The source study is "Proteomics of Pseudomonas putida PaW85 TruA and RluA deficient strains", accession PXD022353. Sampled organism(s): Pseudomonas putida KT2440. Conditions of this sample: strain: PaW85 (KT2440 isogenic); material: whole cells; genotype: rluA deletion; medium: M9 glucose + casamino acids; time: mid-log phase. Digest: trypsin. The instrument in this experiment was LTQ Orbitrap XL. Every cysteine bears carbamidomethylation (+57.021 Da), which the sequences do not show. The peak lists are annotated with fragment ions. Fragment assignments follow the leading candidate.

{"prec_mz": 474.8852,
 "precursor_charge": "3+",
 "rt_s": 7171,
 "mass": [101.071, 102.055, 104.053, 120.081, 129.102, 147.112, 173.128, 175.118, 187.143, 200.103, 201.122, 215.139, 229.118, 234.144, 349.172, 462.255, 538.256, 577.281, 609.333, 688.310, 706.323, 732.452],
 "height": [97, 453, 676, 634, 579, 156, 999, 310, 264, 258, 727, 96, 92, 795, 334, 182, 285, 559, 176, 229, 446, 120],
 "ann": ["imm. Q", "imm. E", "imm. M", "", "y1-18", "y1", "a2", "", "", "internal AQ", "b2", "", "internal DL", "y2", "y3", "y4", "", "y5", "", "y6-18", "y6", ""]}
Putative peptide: SLAQEGMEDLDSK - very strong
Elemental formula: C57H95N15O25S; Monoisotopic mass: 1421.6344 Da; Explained intensity: 78%; Bond coverage: 7 of 12; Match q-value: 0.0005; Source protein: Peptidyl-prolyl cis-trans isomerase (fklB-II, Q88M60); Protein positions: 47-59; Organism: Pseudomonas putida